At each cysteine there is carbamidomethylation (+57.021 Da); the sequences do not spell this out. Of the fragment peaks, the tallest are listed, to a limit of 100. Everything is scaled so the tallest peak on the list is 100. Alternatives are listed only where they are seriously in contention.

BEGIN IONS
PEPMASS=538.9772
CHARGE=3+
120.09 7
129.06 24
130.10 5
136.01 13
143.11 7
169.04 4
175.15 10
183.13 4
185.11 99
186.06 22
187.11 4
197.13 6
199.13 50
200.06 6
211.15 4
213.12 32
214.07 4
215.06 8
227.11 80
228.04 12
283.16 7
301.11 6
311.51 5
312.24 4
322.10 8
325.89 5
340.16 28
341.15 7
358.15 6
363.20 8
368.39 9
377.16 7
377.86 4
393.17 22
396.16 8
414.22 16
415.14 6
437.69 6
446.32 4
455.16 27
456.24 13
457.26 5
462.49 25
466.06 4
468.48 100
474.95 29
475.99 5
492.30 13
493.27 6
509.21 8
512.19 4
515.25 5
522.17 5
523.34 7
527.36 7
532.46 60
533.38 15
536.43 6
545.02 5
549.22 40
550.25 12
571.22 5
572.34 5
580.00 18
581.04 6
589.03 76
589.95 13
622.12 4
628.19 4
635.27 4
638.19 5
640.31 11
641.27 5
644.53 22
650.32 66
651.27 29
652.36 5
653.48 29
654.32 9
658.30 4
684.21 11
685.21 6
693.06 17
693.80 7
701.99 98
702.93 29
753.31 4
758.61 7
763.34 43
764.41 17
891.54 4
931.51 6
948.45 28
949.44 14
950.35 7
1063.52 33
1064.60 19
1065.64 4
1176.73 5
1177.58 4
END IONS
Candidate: VLPELN(deam)GKLTGVAFR, very high, 99%
Formula: C74H123N19O21
Theoretical neutral mass: 1613.9141 Da
Bonds covered: 14 of 14
Observed mass: 1613.910 Da
Residues whose order the peaks leave open: none
Peak assignments:
175.15: y1
322.10: y2
393.17: y3
492.30: y4
549.22: y5
650.32: y6
763.34: y7
891.54: y8
446.32: y8 2+
948.45: y9
474.95: y9 2+
1063.52: y10
532.46: y10 2+
1176.73: y11
589.03: y11 2+
653.48: y12 2+
701.99: y13 2+
468.48: y13 3+
758.61: y14 2+
213.12: b2
931.51: y9-NH3
580.00: y11-H2O 2+
644.53: y12-H2O 2+
693.06: y13-H2O 2+
185.11: a2
120.09: imm(F)
550.25: y5 iso1
651.27: y6 iso1
764.41: y7 iso1
949.44: y9 iso1
1064.60: y10 iso1
1177.58: y11 iso1

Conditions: The specimen is from Plasmodium berghei anka. Sample details: strain: ANKA. Expect fragment mass errors of up to 0.5 m/z.